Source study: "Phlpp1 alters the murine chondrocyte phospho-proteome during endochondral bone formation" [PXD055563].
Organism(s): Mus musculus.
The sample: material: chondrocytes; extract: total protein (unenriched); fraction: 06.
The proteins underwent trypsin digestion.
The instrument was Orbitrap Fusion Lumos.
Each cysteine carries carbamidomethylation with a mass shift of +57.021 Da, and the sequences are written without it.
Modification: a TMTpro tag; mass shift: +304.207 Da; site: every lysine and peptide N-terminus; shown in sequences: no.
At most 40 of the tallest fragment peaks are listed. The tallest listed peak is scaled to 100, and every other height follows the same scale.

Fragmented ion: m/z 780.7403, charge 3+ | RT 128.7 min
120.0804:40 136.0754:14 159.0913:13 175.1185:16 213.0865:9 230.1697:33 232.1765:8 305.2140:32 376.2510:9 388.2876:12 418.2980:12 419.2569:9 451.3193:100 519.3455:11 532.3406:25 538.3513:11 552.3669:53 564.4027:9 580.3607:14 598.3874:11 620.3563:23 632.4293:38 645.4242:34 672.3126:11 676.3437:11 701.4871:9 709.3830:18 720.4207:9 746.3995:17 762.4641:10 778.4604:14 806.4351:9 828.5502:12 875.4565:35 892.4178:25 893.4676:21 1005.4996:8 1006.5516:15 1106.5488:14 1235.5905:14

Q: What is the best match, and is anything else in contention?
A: SLDWSLVETISELQMER
Estimated probability: 0.98
Close rivals: -

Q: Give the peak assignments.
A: 175.12 is y1; 676.34 is y5; 892.42 is y7; 1005.50 is y8; 1106.55 is y9; 1235.59 is y10; 620.36 is b3; 806.44 is b4; 893.47 is b5; 1006.55 is b6; 875.46 is b5-H2O; 159.09 is immonium W; 305.21 is intact tag